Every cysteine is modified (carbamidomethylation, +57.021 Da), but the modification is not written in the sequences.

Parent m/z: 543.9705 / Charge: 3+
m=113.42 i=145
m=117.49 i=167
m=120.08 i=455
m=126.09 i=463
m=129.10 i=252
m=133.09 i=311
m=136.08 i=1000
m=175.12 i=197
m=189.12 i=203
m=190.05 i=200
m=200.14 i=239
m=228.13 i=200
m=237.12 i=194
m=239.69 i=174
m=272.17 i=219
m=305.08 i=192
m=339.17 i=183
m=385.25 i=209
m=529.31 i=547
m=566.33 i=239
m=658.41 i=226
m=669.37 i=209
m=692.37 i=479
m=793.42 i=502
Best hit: TPALVNAAVTYSK[+42.0106]PR
Chance of being right: 90%
PTMs: acetylation on K13 | Chemical formula: C73H120N20O22 | Matched intensity: 51% | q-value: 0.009 | Source protein: ATP synthase F(0) complex subunit g, mitochondrial (ATP5MG, O75964) | Taxon: Homo sapiens | Neutral mass: 1628.890 Da | Order not shown by the fragments: T1-V9, S12-K13
Fragment matches:
mz,ion
126.09,Imm-K(ac)-NH3
136.08,Imm-Y
175.12,y1
272.17,y2
529.31,y4
566.33,PALVNA internal
692.37,y5
793.42,y6

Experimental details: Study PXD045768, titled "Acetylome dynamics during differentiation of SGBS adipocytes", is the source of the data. Species: Homo sapiens. Conditions of this sample: strain: SGBS; material: differentiating adipocytes (cells); treatment: adipogenic differentiation; extract: acetyl-lysine immunoaffinity enriched peptides. Proteolysis: trypsin. Data acquired on Q Exactive HF.